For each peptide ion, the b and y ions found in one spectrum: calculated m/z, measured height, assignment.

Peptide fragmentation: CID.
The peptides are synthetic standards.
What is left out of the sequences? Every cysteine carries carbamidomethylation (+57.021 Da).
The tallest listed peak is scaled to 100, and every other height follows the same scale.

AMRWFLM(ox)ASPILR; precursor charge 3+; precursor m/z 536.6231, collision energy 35
(175.119 m/z, 2) [y1],
(180.097 m/z, 1) [b3 2+],
(201.147 m/z, 1) [y3 2+],
(203.085 m/z, 1) [b2],
(249.674 m/z, 9) [y4 2+],
(273.136 m/z, 1) [b4 2+],
(288.203 m/z, 4) [y2],
(293.190 m/z, 4) [y5 2+],
(346.671 m/z, 2) [b5 2+],
(359.186 m/z, 2) [b3],
(401.287 m/z, 4) [y3],
(402.226 m/z, 21) [y7 2+],
(403.213 m/z, 11) [b6 2+],
(458.768 m/z, 8) [y8 2+],
(476.730 m/z, 36) [b7 2+],
(498.340 m/z, 100) [y4],
(512.249 m/z, 20) [b8 2+],
(545.265 m/z, 2) [b4],
(555.765 m/z, 47) [b9 2+],
(585.372 m/z, 23) [y5],
(604.291 m/z, 1) [b10 2+],
(625.342 m/z, 2) [y10 2+],
(656.409 m/z, 36) [y6],
(660.833 m/z, 2) [b11 2+],
(692.334 m/z, 10) [b5],
(703.392 m/z, 17) [y11 2+],
(717.375 m/z, 2) [b12 2+],
(768.913 m/z, 1) [y12 2+],
(803.444 m/z, 15) [y7],
(805.418 m/z, 19) [b6],
(916.528 m/z, 1) [y8],
(952.453 m/z, 4) [b7],
(1023.490 m/z, 3) [b8],
(1110.522 m/z, 3) [b9]

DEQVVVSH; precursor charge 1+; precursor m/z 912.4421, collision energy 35
(342.177 m/z, 28) [y3],
(373.135 m/z, 31) [b3],
(441.246 m/z, 23) [y4],
(472.204 m/z, 66) [b4],
(540.314 m/z, 7) [y5],
(571.272 m/z, 100) [b5],
(668.373 m/z, 9) [y6],
(670.341 m/z, 71) [b6],
(757.373 m/z, 46) [b7],
(797.415 m/z, 25) [y7]

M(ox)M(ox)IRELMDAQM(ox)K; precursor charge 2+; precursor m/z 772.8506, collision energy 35
(294.148 m/z, 15) [y2],
(295.078 m/z, 11) [b2],
(370.159 m/z, 7) [y6 2+],
(403.699 m/z, 3) [b6 2+],
(408.162 m/z, 7) [b3],
(422.207 m/z, 9) [y3],
(469.219 m/z, 12) [b7 2+],
(491.223 m/z, 3) [y8 2+],
(493.244 m/z, 76) [y4],
(562.251 m/z, 15) [b9 2+],
(564.263 m/z, 9) [b4],
(569.273 m/z, 12) [y9 2+],
(608.271 m/z, 20) [y5],
(626.280 m/z, 63) [b10 2+],
(693.306 m/z, 8) [b5],
(699.333 m/z, 36) [y11 2+],
(699.798 m/z, 36) [b11 2+],
(739.311 m/z, 21) [y6],
(806.390 m/z, 7) [b6],
(852.395 m/z, 3) [y7],
(937.430 m/z, 18) [b7],
(981.438 m/z, 3) [y8],
(1052.457 m/z, 100) [b8],
(1123.495 m/z, 20) [b9],
(1137.539 m/z, 1) [y9],
(1250.623 m/z, 2) [y10],
(1251.553 m/z, 30) [b10],
(1398.588 m/z, 9) [b11]

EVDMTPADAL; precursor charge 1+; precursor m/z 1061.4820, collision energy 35
(318.166 m/z, 1) [y3],
(344.145 m/z, 1) [b3],
(389.203 m/z, 1) [y4],
(475.186 m/z, 1) [b4],
(486.256 m/z, 100) [y5],
(576.233 m/z, 12) [b5],
(587.304 m/z, 20) [y6],
(673.286 m/z, 1) [b6],
(718.344 m/z, 3) [y7],
(744.323 m/z, 7) [b7],
(833.371 m/z, 6) [y8],
(859.350 m/z, 19) [b8],
(930.387 m/z, 53) [b9],
(932.439 m/z, 1) [y9]

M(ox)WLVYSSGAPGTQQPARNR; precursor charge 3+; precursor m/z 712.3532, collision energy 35
(223.135 m/z, 1) [y3 2+],
(289.162 m/z, 1) [y2],
(307.180 m/z, 1) [y5 2+],
(334.122 m/z, 12) [b2],
(371.209 m/z, 1) [y6 2+],
(435.239 m/z, 2) [y7 2+],
(445.263 m/z, 1) [y3],
(447.206 m/z, 27) [b3],
(514.273 m/z, 1) [y9 2+],
(516.300 m/z, 1) [y4],
(546.274 m/z, 13) [b4],
(562.800 m/z, 11) [y10 2+],
(598.318 m/z, 4) [y11 2+],
(613.353 m/z, 2) [y5],
(626.829 m/z, 15) [y12 2+],
(670.345 m/z, 17) [y13 2+],
(741.411 m/z, 1) [y6],
(795.393 m/z, 100) [y15 2+],
(796.370 m/z, 18) [b6],
(844.927 m/z, 85) [y16 2+],
(869.470 m/z, 1) [y7],
(883.402 m/z, 2) [b7],
(901.469 m/z, 58) [y17 2+],
(923.949 m/z, 1) [b17 2+],
(940.423 m/z, 2) [b8],
(970.518 m/z, 1) [y8],
(980.970 m/z, 3) [b18 2+],
(1011.460 m/z, 2) [b9],
(1027.539 m/z, 1) [y9],
(1108.513 m/z, 1) [b10],
(1124.592 m/z, 1) [y10],
(1165.535 m/z, 1) [b11],
(1195.629 m/z, 1) [y11],
(1252.651 m/z, 1) [y12],
(1266.582 m/z, 1) [b12],
(1394.641 m/z, 1) [b13]

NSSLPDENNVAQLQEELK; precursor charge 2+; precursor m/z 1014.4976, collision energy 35
(289.114 m/z, 1) [b3],
(389.239 m/z, 2) [y3],
(402.198 m/z, 2) [b4],
(499.251 m/z, 1) [b5],
(518.282 m/z, 7) [y4],
(529.298 m/z, 1) [y9 2+],
(586.320 m/z, 1) [y10 2+],
(614.278 m/z, 1) [b6],
(643.341 m/z, 1) [y11 2+],
(646.341 m/z, 10) [y5],
(743.321 m/z, 2) [b7],
(759.425 m/z, 17) [y6],
(765.376 m/z, 1) [y13 2+],
(813.902 m/z, 100) [y14 2+],
(857.364 m/z, 2) [b8],
(870.444 m/z, 30) [y15 2+],
(887.483 m/z, 15) [y7],
(913.960 m/z, 10) [y16 2+],
(957.476 m/z, 6) [y17 2+],
(958.520 m/z, 41) [y8],
(971.406 m/z, 4) [b9],
(1057.589 m/z, 8) [y9],
(1070.475 m/z, 8) [b10],
(1141.512 m/z, 3) [b11],
(1171.632 m/z, 9) [y10],
(1269.571 m/z, 4) [b12],
(1285.675 m/z, 12) [y11],
(1382.655 m/z, 4) [b13],
(1414.717 m/z, 6) [y12],
(1510.713 m/z, 3) [b14],
(1529.744 m/z, 2) [y13],
(1626.797 m/z, 57) [y14],
(1639.756 m/z, 2) [b15],
(1739.881 m/z, 1) [y15],
(1768.798 m/z, 2) [b16],
(1826.913 m/z, 1) [y16],
(1881.882 m/z, 2) [b17]

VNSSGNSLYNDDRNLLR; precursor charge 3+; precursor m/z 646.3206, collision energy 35
(201.147 m/z, 1) [y3 2+],
(214.119 m/z, 6) [b2],
(258.169 m/z, 1) [y4 2+],
(288.203 m/z, 1) [y2],
(301.151 m/z, 2) [b3],
(336.219 m/z, 1) [y5 2+],
(388.183 m/z, 1) [b4],
(393.733 m/z, 6) [y6 2+],
(401.287 m/z, 1) [y3],
(445.204 m/z, 1) [b5],
(451.246 m/z, 1) [y7 2+],
(508.268 m/z, 2) [y8 2+],
(515.330 m/z, 1) [y4],
(559.247 m/z, 1) [b6],
(589.799 m/z, 5) [y9 2+],
(646.279 m/z, 1) [b7],
(646.341 m/z, 1) [y10 2+],
(671.431 m/z, 1) [y5],
(689.857 m/z, 8) [y11 2+],
(746.879 m/z, 5) [y12 2+],
(759.363 m/z, 1) [b8],
(768.837 m/z, 1) [b14 2+],
(775.390 m/z, 27) [y13 2+],
(786.458 m/z, 1) [y6],
(818.906 m/z, 26) [y14 2+],
(825.379 m/z, 1) [b15 2+],
(862.422 m/z, 100) [y15 2+],
(881.921 m/z, 1) [b16 2+],
(919.443 m/z, 16) [y16 2+],
(922.427 m/z, 1) [b9],
(1036.469 m/z, 1) [b10],
(1151.496 m/z, 1) [b11],
(1178.591 m/z, 1) [y9],
(1266.523 m/z, 1) [b12],
(1549.772 m/z, 1) [y13]

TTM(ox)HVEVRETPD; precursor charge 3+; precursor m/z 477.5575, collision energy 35
(203.103 m/z, 4) [b2],
(231.098 m/z, 23) [y2],
(244.102 m/z, 1) [b4 2+],
(293.636 m/z, 1) [b5 2+],
(309.148 m/z, 1) [y5 2+],
(332.145 m/z, 1) [y3],
(350.138 m/z, 1) [b3],
(358.158 m/z, 4) [b6 2+],
(358.682 m/z, 4) [y6 2+],
(407.692 m/z, 4) [b7 2+],
(423.204 m/z, 1) [y7 2+],
(461.188 m/z, 2) [y4],
(472.738 m/z, 1) [y8 2+],
(485.742 m/z, 1) [b8 2+],
(487.197 m/z, 2) [b4],
(541.267 m/z, 3) [y9 2+],
(550.264 m/z, 5) [b9 2+],
(586.265 m/z, 2) [b5],
(600.788 m/z, 100) [b10 2+],
(614.785 m/z, 41) [y10 2+],
(617.289 m/z, 5) [y5],
(649.314 m/z, 2) [b11 2+],
(665.309 m/z, 17) [y11 2+],
(715.308 m/z, 2) [b6],
(716.357 m/z, 6) [y6],
(814.376 m/z, 1) [b7],
(845.400 m/z, 3) [y7],
(944.468 m/z, 1) [y8],
(970.477 m/z, 1) [b8],
(1081.527 m/z, 1) [y9],
(1099.520 m/z, 1) [b9]

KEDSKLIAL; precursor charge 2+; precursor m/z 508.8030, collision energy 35
(203.139 m/z, 25) [y2],
(258.145 m/z, 3) [b2],
(279.205 m/z, 2) [y5 2+],
(294.653 m/z, 1) [b5 2+],
(316.223 m/z, 5) [y3],
(322.721 m/z, 1) [y6 2+],
(351.195 m/z, 1) [b6 2+],
(373.172 m/z, 20) [b3],
(407.737 m/z, 34) [b7 2+],
(429.307 m/z, 100) [y4],
(443.256 m/z, 79) [b8 2+],
(444.755 m/z, 1) [y8 2+],
(460.204 m/z, 5) [b4],
(557.402 m/z, 6) [y5],
(588.299 m/z, 14) [b5],
(644.434 m/z, 20) [y6],
(701.383 m/z, 14) [b6],
(759.461 m/z, 28) [y7],
(814.467 m/z, 42) [b7],
(885.504 m/z, 13) [b8],
(888.504 m/z, 48) [y8]